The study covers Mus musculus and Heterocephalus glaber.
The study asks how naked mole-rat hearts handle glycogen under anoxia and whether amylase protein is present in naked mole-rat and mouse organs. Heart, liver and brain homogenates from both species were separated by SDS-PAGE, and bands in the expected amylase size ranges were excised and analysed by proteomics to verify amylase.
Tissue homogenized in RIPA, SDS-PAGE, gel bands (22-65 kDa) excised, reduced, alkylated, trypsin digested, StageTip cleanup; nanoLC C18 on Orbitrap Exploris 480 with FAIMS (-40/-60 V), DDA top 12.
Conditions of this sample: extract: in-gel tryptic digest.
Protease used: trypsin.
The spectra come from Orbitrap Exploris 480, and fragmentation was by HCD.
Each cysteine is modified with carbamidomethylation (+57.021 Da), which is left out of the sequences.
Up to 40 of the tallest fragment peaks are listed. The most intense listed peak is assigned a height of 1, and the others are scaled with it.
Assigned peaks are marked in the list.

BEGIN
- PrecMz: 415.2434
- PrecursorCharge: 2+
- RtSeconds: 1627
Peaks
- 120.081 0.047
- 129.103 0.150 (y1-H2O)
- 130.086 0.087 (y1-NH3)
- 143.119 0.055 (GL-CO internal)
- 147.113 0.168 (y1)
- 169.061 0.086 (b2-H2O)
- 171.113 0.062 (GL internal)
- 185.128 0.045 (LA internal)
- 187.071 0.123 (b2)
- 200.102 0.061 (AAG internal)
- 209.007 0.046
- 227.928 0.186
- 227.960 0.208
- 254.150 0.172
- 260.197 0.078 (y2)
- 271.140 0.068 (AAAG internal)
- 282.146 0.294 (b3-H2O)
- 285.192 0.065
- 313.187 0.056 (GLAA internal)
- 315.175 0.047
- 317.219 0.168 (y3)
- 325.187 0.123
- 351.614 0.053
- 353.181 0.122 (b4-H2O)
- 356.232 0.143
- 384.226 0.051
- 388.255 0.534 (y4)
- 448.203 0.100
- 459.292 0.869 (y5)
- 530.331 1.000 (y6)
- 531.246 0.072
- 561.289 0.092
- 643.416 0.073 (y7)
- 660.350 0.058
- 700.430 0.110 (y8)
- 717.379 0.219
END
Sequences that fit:
1) EGLAAAGLK	99%
Modified residues: none | Chemical formula: C36H64N10O12 | Calculated monoisotopic mass: 828.4705 Da | Cleavages seen: 8 of 8 | Protein match: Betaine--homocysteine S-methyltransferase 1 (BHMT, A0A0N8EUD2) | Location: 341-349 | Precursor neutral mass: 828.472 Da | Stretches of unproven order: none